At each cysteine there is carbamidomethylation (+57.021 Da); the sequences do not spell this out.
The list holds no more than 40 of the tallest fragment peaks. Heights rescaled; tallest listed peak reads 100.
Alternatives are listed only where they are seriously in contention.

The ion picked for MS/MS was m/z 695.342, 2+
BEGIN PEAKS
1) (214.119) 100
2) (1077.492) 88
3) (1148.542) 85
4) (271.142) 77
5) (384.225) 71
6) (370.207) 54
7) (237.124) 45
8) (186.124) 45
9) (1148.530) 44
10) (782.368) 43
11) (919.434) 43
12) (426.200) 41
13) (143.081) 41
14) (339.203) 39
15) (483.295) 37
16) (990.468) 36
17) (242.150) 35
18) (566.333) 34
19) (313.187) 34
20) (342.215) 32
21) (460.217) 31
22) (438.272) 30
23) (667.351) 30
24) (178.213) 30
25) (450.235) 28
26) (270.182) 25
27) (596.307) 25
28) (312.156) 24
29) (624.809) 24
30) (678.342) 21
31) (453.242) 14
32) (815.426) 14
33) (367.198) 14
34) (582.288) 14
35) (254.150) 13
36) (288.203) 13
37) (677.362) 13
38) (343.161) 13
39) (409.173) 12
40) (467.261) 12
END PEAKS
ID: (+43.01)-VVASAHDSYELR
Confidence: probable
Elemental formula: C59H92N18O21
Monoisotopic mass: 1388.6684 Da
Explained intensity: 30%
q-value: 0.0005
Order not fixed by the main ion series: D7-E10, L11-R12
Matched peaks: 143.081 -> b1 | 242.150 -> b2 | 288.203 -> y2 | 313.187 -> b3 | 453.242 -> b5-H2O | 460.217 -> y7++ | 782.368 -> y6 | 919.434 -> y7 | 990.468 -> y8 | 1077.492 -> y9 | 1148.530 -> y10

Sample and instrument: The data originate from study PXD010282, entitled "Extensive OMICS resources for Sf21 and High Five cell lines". Organisms in this study: Spodoptera frugiperda and Trichoplusia ni. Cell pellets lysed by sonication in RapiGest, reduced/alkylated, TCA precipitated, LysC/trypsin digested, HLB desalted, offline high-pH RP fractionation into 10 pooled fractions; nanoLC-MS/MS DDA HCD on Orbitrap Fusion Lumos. Recorded for this sample: strain: High Five; material: cells; extract: tryptic peptides, high pH reversed-phase prefractionated; method: MaxQuant Andromeda peak list, HCD FTMS. Cleavage enzyme: trypsin. Note that fragments of known charge are reported as if singly charged.